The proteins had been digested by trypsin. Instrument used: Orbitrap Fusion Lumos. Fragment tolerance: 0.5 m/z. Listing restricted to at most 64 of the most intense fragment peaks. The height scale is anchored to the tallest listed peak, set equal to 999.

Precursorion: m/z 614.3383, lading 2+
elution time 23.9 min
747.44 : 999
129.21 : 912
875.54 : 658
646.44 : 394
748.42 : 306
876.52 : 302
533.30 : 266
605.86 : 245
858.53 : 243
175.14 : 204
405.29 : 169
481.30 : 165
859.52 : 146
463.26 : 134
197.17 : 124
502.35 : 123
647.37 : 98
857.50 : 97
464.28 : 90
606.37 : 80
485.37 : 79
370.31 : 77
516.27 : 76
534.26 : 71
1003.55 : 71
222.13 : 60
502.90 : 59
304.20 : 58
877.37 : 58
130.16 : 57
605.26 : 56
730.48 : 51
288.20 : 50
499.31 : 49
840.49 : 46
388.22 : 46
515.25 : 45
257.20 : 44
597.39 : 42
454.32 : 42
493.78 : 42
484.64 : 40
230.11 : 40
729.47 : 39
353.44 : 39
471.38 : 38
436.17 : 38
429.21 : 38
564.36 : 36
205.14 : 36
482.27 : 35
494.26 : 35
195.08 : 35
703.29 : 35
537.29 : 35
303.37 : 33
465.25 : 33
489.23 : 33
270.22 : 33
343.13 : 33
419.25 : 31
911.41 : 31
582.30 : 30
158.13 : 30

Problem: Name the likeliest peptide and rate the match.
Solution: (pyro)-QIKQTLQTER
Confidence in the match: 0.99

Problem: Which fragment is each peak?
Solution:
y(6): 747.44
y(7): 875.54
y(5): 646.44
y(6) isotope: 748.42
y(7) isotope: 876.52
y(4): 533.30
y(7)-NH3: 858.53
y(1): 175.14
y(3): 405.29
b(4): 481.30
y(7)-NH3 isotope: 859.52
b(4)-H2O: 463.26
a(2): 197.17
y(8)^2: 502.35
y(5) isotope: 647.37
y(7)-H2O: 857.50
y(4)-NH3: 516.27
y(4) isotope: 534.26
y(8): 1003.55
y(2): 304.20
y(6)-NH3: 730.48
y(3)-NH3: 388.22
y(4)-H2O: 515.25
y(6)-H2O: 729.47
b(5)-H2O: 564.36
b(4) isotope: 482.27
b(5): 582.30
y(1)-NH3: 158.13

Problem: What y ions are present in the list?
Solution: y1, y2, y3, y4, y5, y6, y7 and y8.

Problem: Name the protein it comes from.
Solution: Putative ribosomal protein uS2-like (rps2-2, Q8HUH1), residues 17 to 26; it is shared, with other genes numbering 1.

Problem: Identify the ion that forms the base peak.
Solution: The m/z 747.44 peak is y(6), meaning the last 6 residues (TLQTER), charge 1+.

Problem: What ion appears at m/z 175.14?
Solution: The ion observed at m/z 175.14 is y(1). It represents the last residue (R), charge 1+.